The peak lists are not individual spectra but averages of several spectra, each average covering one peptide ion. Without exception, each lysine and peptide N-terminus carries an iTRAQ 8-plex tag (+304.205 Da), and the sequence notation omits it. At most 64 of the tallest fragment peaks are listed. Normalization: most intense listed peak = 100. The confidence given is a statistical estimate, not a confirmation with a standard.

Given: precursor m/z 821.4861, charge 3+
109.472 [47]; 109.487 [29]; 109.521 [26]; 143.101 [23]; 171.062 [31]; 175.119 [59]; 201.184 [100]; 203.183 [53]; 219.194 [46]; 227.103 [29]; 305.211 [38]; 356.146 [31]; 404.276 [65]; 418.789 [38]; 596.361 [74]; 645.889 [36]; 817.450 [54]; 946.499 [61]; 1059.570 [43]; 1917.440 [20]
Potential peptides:
  VKPEEVLIESTGVIGQR (confidence 99%)
Theoretical neutral mass: 2461.4365 Da
Share of listed intensity explained: 59%
Backbone bonds with an ion: 8 of 16
Species: Arabidopsis thaliana
Residues the ladder does not order: P3-E5, S10-Q16
Annotation:
- 596.36: b(5) 2+
- 404.28: b(1)
- 946.50: y(9)
- 175.12: y(1)
- 817.45: y(8)
- 1059.57: y(10)
- 305.21: tag ion
- 418.79: b(2) 2+
- 645.89: b(6) 2+
- 356.15: PEE internal
- 227.10: PE internal

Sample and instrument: Species of origin: Arabidopsis thaliana. Dissociation method: HCD.